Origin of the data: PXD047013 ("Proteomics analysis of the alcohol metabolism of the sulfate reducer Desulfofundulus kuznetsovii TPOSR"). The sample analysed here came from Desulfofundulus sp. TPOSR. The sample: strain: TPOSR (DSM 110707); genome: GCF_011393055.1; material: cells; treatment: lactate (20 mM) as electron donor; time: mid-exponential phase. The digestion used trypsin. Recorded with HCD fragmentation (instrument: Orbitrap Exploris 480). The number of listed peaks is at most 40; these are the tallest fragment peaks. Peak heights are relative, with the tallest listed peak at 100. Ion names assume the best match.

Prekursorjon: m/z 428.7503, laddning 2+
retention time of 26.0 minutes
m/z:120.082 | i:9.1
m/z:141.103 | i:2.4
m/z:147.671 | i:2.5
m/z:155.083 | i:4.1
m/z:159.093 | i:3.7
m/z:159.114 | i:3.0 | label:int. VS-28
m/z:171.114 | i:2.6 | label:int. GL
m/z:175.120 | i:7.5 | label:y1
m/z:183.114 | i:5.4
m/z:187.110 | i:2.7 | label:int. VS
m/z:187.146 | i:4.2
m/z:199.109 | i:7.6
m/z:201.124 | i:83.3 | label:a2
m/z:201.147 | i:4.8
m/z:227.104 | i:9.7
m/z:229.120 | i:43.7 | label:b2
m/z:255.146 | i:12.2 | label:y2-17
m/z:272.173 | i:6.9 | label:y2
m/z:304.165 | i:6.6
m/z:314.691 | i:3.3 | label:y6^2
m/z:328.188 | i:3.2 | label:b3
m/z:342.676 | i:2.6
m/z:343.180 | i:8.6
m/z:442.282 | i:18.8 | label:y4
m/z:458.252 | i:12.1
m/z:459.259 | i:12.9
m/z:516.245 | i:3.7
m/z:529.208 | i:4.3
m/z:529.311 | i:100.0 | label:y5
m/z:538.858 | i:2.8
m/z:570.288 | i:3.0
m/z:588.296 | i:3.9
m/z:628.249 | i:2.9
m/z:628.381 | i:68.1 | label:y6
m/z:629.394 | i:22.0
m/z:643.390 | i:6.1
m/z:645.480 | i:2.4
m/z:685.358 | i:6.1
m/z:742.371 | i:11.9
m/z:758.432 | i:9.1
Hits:
* DLVSGLPR: 99%
Modifications: none | Theoretical neutral mass: 855.4814 Da | Intensity explained: 67% | Backbone bonds with an ion: 5 of 7 | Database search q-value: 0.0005 | Protein match: Cell shape-determining protein MreB (mreB, A0A6N7ITT3) | Location: 231-238 | Order not shown by the fragments: D1-L2, G5-L6